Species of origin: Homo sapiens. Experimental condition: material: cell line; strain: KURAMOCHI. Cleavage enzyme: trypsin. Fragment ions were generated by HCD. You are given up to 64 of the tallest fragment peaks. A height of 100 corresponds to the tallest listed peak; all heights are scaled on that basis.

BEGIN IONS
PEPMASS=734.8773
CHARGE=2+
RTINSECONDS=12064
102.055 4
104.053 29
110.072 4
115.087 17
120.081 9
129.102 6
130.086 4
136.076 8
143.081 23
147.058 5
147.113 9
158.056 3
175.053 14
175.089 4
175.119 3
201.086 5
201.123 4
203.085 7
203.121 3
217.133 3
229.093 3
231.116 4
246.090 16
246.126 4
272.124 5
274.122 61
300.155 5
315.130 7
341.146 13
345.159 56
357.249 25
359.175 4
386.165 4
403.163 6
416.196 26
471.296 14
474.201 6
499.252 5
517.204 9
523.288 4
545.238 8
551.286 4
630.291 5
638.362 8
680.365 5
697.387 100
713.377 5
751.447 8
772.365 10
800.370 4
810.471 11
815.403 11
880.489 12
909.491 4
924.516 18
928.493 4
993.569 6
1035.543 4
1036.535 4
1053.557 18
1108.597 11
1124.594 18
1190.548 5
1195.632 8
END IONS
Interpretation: (+43.01)-VMAAENIPENPLK
ID confidence: 99%
Other possibilities: none close
Mods: carbamylation on the N-terminus
Formula: C63H105N17O21S
Precursor mass error: +0.6 ppm
Matched intensity: 73%
From protein: Signal transducer and activator of transcription 1-alpha/beta (STAT1, P42224)
Taxon: Homo sapiens
Fragment matches:
* 102.055 = immonium E
* 104.053 = immonium M
* 115.087 = a1
* 129.102 = y1-H2O
* 130.086 = y1-NH3
* 143.081 = b1
* 147.113 = y1
* 175.089 = internal MA-CO
* 201.086 = internal AE
* 203.085 = internal MA
* 246.126 = a2
* 272.124 = internal AAE
* 274.122 = b2
* 315.130 = internal AEN
* 341.146 = internal PEN
* 345.159 = b3
* 357.249 = y3
* 386.165 = internal AAEN
* 403.163 = internal MAAE
* 416.196 = b4
* 471.296 = y4
* 545.238 = b5
* 551.286 = internal PENPL
* 680.365 = y6-NH3
* 697.387 = y6
* 772.365 = b7
* 810.471 = y7
* 924.516 = y8
* 1035.543 = y9-H2O
* 1036.535 = y9-NH3
* 1053.557 = y9
* 1124.594 = y10
* 1195.632 = y11